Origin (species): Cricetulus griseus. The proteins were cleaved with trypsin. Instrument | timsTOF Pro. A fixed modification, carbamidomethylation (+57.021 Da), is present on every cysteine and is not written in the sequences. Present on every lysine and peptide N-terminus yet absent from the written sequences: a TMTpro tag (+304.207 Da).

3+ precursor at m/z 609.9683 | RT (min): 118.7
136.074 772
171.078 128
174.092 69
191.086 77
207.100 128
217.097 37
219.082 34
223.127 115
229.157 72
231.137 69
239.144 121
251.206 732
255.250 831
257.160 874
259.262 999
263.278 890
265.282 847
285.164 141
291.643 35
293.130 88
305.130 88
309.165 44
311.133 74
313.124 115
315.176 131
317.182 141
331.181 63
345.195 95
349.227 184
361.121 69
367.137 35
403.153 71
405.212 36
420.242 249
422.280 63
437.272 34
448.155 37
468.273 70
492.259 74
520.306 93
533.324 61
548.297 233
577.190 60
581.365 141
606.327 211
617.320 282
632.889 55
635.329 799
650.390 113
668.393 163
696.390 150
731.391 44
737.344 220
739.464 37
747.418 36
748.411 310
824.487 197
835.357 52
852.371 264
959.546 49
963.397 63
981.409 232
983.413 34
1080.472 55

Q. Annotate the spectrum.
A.
492.259: y(4)
737.344: y(6) +MN
852.371: y(7) +D
981.409: y(8) +E
1080.472: y(9) +V
420.242: b(1) +D
548.297: b(2) +Q
635.329: b(3) +S
748.411: b(4) +L
257.160: y(2)-NH3
963.397: y(8)-H2O
617.320: b(3)-H2O
731.391: b(4)-NH3
520.306: a(2)

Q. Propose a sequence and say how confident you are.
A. DQSLVEDMNSMVR, near certain, 99%

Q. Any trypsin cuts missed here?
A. Zero missed sites.

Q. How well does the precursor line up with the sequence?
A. We calculate m/z 609.9682, so the error is +0.2 ppm.

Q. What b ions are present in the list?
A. b1, b2, b3 and b4.